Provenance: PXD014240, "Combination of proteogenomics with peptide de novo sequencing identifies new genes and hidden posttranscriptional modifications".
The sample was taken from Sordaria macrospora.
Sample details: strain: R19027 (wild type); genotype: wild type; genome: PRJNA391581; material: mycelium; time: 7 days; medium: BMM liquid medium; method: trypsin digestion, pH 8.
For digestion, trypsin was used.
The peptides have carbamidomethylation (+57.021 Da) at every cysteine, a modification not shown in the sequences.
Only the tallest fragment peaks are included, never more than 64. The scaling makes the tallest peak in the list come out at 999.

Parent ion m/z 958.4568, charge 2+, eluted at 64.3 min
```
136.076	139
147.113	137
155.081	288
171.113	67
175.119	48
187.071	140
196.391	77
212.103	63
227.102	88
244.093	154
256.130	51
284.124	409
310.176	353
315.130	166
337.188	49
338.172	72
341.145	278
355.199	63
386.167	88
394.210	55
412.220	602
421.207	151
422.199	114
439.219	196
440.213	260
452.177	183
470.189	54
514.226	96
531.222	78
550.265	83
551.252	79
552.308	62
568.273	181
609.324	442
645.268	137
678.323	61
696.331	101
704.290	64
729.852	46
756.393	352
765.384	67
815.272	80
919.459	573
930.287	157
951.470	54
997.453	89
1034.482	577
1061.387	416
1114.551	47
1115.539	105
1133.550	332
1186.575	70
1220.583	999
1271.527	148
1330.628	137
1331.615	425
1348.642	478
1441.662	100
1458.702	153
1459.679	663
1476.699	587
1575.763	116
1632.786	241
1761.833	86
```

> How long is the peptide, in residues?
Peptide length = 17 residues.

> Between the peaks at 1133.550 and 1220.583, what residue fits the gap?
The two peaks differ by 87.033; this matches serine (S), residue mass 87.032.

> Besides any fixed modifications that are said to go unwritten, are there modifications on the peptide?
Nope.

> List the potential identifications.
  GPEGVQQSVDYFGLEYK	99%

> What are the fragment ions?
136.076  imm Y
147.113  y1+
155.081  b2+
171.113  int. GL
187.071  int. EG
227.102  int. PE
256.130  a3+
284.124  b3+
310.176  y2+
341.145  b4+
412.220  a5+
421.207  y3-H2O+
422.199  b5-H2O+
439.219  y3+
440.213  b5+
550.265  b6-H2O+
552.308  y4+
568.273  b6+
609.324  y5+
678.323  b7-H2O+
696.331  b7+
729.852  y12-H2O++
756.393  y6+
919.459  y7+
997.453  b10+
1034.482  y8+
1115.539  y9-H2O+
1133.550  y9+
1220.583  y10+
1330.628  y11-H2O+
1331.615  y11-NH3+
1348.642  y11+
1459.679  b14-H2O+
1476.699  y12+
1575.763  y13+
1632.786  y14+
1761.833  y15+